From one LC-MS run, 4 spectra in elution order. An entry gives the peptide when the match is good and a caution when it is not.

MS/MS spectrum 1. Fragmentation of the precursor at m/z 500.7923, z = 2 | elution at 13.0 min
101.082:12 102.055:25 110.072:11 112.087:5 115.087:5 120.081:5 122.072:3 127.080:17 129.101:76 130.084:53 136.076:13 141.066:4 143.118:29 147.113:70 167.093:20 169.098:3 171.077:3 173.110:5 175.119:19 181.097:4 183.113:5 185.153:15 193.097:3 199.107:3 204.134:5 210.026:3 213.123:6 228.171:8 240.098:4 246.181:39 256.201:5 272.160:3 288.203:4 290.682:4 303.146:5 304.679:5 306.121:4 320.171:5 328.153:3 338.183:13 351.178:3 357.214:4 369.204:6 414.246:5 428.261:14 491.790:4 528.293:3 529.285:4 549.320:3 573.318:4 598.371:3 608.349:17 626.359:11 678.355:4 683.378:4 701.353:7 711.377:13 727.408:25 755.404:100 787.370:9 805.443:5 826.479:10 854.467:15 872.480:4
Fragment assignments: 147.113 y1, 246.181 y2, 573.318 y5, 428.261 b3, 626.359 b5, 755.404 b6, 854.467 b7, 129.101 y1-H2O, 130.084 y1-NH3, 228.171 y2-H2O, 357.214 y3-H2O, 608.349 b5-H2O, 304.679 b5-H2O 2+, 369.204 b6-H2O 2+, 598.371 a5, 727.408 a6, 826.479 a7, 491.790 parent-H2O 2+, 181.097 internal-TP-H2O, 199.107 internal-TP, 102.055 imm(E), 112.087 imm(R-NH3)
Candidate sequences:
  [Carbamidomethyl]-RLTPTEVK (confidence 0.50)
  another sequence or form (confidence 0.50)

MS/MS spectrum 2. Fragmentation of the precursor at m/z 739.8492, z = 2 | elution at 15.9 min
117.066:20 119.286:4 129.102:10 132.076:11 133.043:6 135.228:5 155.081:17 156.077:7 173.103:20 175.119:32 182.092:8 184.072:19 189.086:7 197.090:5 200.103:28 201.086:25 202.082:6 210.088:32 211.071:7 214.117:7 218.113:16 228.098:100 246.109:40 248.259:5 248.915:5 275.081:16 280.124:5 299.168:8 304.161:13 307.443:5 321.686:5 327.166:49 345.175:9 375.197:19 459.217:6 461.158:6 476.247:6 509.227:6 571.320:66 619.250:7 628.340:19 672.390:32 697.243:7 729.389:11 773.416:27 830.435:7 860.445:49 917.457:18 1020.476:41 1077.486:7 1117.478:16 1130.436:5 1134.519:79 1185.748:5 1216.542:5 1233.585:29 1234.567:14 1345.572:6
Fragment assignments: 175.119 y1, 304.161 y2, 375.197 y3, 571.320 y5, 773.416 y7, 860.445 y8, 1020.476 y9, 1134.519 y10, 1233.585 y11, 246.109 b2, 345.175 b3, 459.217 b4, 619.250 b5, 228.098 b2-H2O, 327.166 b3-H2O, 117.066 a1, 218.113 a2, 189.086 internal-ST, 201.086 internal-AE, 214.117 internal-VN, 275.081 internal-NC[Carbamidomethyl], 133.043 imm(C(cam))
Candidate sequences:
  [Carbamidomethyl]-STVNC[Carbamidomethyl]STTPVAER (confidence 0.75)
  another sequence or form (confidence 0.25)

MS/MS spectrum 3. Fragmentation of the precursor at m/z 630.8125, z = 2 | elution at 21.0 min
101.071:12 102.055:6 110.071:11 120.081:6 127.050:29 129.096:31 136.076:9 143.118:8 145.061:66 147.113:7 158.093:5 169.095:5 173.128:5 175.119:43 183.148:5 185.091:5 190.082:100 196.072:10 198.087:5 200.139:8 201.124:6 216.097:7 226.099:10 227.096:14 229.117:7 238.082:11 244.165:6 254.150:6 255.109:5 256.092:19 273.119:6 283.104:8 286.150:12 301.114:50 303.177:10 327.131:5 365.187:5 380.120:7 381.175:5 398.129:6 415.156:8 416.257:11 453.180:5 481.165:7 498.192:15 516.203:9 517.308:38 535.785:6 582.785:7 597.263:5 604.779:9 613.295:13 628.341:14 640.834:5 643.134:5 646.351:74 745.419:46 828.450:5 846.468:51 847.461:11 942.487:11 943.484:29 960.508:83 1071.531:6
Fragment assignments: 175.119 y1, 303.177 y2, 416.257 y3, 517.308 y4, 646.351 y5, 745.419 y6, 846.468 y7, 960.508 y8, 301.114 b2, 415.156 b3, 516.203 b4, 158.093 y1-NH3, 286.150 y2-NH3, 628.341 y5-H2O, 828.450 y7-H2O, 943.484 y8-NH3, 1071.531 y9-NH3, 535.785 y9-H2O 2+, 283.104 b2-H2O, 398.129 b3-NH3, 498.192 b4-H2O, 597.263 b5-H2O, 145.061 a1, 273.119 a2, 173.128 internal-TV-CO, 198.087 internal-NT-H2O, 201.124 internal-TV, 216.097 internal-NT, 229.117 internal-VE, 101.071 imm(Q), 102.055 imm(E)
Candidate sequences:
  [Carbamidomethyl]-DQNTVETLQR (confidence 0.65)
  D[Carbamidomethyl]QNTVETLQR (confidence 0.10)
  another sequence or form (confidence 0.25)
Same sequence; the site is what is uncertain.

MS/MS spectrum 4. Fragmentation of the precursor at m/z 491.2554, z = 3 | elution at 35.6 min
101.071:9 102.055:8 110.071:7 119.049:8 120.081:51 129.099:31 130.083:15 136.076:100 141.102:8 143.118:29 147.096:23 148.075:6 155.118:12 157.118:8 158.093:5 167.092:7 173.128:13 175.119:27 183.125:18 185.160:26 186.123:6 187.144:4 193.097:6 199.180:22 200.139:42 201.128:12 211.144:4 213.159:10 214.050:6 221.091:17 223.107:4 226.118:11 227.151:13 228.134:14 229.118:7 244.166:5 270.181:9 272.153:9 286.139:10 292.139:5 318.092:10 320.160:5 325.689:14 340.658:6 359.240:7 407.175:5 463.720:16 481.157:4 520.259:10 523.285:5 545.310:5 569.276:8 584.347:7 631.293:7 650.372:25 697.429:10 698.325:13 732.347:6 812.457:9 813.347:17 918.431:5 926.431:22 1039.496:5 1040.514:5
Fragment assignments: 175.119 y1, 569.276 y4, 698.325 y5, 813.347 y6, 407.175 y6 2+, 926.431 y7, 463.720 y7 2+, 520.259 y8 2+, 221.091 b2, 320.160 b3, 158.093 y1-NH3, 340.658 y5-H2O 2+, 193.097 a2, 270.181 internal-GVI, 102.055 imm(E), 110.071 imm(H), 136.076 imm(Y)
Candidate sequences:
  YGVIILDEAH[Carbamidomethyl]ER (confidence 0.60)
  YGVIILDEAHE[Carbamidomethyl]R (confidence 0.10)
  another sequence or form (confidence 0.30)
Same sequence; the site is what is uncertain.

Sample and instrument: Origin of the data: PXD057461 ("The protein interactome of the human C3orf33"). Material from Homo sapiens was analysed. Experimental condition: strain: U2OS; material: cells; genotype: stable expression of 3xFlag-tagged C3orf33; treatment: anti-Flag affinity purification; medium: DMEM high glucose with 10% FBS; extract: anti-Flag bead eluate (3xFlag peptide competition). Digestion protease: trypsin. Acquired on Q Exactive.